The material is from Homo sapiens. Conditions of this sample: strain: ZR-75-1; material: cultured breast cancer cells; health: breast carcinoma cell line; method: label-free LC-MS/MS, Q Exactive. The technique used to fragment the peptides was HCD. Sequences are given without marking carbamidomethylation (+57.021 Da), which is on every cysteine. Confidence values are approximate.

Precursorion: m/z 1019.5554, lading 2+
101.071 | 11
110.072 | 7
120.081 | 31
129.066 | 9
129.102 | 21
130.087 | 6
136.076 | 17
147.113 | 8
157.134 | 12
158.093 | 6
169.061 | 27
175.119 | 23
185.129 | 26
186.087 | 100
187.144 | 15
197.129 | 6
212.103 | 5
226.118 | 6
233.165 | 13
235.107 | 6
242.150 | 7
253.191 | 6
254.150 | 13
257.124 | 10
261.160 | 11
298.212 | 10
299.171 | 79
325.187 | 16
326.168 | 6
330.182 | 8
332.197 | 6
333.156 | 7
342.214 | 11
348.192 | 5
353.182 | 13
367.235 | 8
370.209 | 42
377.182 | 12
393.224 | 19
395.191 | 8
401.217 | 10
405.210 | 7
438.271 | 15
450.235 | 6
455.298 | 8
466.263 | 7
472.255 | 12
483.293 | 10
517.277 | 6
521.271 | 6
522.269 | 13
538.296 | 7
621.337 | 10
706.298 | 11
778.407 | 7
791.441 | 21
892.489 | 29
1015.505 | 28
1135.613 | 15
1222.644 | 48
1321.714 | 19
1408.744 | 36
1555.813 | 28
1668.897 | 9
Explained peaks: 175.119 y1 +R; 393.224 y3 +FA; 522.269 y4 +E; 621.337 y5 +V; 791.441 y7 +GL; 892.489 y8 +T; 1135.613 y10 +DK; 1222.644 y11 +S; 1321.714 y12 +V; 1408.744 y13 +S; 1555.813 y14 +F; 778.407 y14²⁺; 1668.897 y15 +L; 186.087 b2 +GQ; 299.171 b3 +L; 370.209 b4 +A; 483.293 b5 +L; 169.061 b2-NH3; 353.182 b4-NH3; 466.263 b5-NH3; 158.093 a2; 342.214 a4; 455.298 a5; 157.134 int LA-CO; 185.129 int LA; 233.165 int LF-CO; 235.107 int FS; 242.150 int QL; 261.160 int LF; 298.212 int LAL; 330.182 int LFS-H2O; 332.197 int ALF; 348.192 int LFS; 101.071 Imm-Q; 120.081 Imm-F
Peptide candidates: {"GQLALFSVSDKTGLVEFAR": "99%"}
PTMs: none
Theoretical neutral mass: 2037.0895 Da
Mass error: +3.3 ppm
Explained intensity: 71%
Cleavages seen: 14 of 18
Protein: Bifunctional purine biosynthesis protein ATIC (ATIC, P31939)
Position in protein: 4-22
Precursor neutral mass: 2037.096 Da